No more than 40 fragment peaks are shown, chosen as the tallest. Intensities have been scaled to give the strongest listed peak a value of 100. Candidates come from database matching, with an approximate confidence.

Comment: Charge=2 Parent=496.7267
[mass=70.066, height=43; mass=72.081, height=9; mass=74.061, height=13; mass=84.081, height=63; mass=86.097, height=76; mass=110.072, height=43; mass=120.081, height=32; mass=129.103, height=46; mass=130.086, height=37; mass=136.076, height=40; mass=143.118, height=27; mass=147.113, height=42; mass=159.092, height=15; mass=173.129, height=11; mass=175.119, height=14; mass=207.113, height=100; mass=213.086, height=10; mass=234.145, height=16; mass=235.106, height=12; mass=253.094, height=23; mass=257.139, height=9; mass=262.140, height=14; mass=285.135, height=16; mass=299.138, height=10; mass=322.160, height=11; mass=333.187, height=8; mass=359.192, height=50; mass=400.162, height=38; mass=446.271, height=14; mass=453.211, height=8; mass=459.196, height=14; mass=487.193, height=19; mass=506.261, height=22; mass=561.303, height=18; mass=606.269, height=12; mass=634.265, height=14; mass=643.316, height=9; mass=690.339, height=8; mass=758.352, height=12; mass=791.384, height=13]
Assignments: 70.066 imm(P) | 84.081 imm(K-NH3) | 110.072 imm(H) | 120.081 imm(F) | 129.103 y1-H2O | 130.086 y1-NH3 | 147.113 y1 | 207.113 a2 | 213.086 int(PD) | 235.106 b2 | 253.094 int(DH) | 257.139 int(HF-CO) | 262.140 y2 | 285.135 int(HF) | 322.160 y5^2 | 359.192 y3 | 400.162 int(FDH) | 453.211 y7^2 | 459.196 a4 | 487.193 b4 | 506.261 y4 | 606.269 a5 | 634.265 b5 | 643.316 y5 | 758.352 y6
Best match: SFDHFPDK (99%)
Mods: none
Elemental formula: C46H61N11O14
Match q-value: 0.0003
Measured neutral mass: 991.439 Da
Order not fixed by the main ion series: none

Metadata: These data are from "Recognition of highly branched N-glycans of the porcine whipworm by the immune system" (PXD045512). The sample was taken from Trichuris suis. Digestion protease: trypsin. The data come from Q Exactive.